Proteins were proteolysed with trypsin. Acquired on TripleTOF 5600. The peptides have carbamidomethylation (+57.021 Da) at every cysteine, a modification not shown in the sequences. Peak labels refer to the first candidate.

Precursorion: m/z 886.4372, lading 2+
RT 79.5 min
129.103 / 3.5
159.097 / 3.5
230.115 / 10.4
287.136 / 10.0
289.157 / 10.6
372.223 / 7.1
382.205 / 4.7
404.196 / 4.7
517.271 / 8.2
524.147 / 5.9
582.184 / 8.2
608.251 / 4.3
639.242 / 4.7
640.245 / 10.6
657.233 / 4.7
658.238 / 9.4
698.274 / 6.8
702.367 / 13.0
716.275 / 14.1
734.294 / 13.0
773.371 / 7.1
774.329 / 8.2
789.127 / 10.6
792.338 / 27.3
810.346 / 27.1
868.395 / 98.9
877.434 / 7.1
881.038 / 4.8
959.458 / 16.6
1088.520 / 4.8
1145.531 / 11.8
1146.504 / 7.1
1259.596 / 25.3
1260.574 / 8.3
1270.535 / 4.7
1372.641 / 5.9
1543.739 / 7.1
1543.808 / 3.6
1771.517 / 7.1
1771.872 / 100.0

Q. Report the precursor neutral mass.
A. By the relation M = (m/z − 1.00728) × 2, M is 1770.860 Da.

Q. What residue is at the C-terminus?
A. Arginine, R.

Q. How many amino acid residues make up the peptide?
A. 16 amino acid residues.

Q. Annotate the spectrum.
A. 289.157 y2 +NR | 404.196 y3 +D | 517.271 y4 +L | 959.458 y8 | 1088.520 y9 +E | 1145.531 y10 +G | 1259.596 y11 +N | 1372.641 y12 +I | 230.115 b2 +TQ | 287.136 b3 +G | 382.205 b4-H2O | 877.434 p-H2O++ | 1771.872 p

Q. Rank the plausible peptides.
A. {"TQGLINGEWANALDNR": "confident, 99%"}

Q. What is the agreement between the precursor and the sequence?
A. -2.9 ppm, based on a calculated m/z of 886.4397.

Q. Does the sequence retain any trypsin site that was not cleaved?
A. Count: 0.

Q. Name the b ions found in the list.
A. b2 and b3.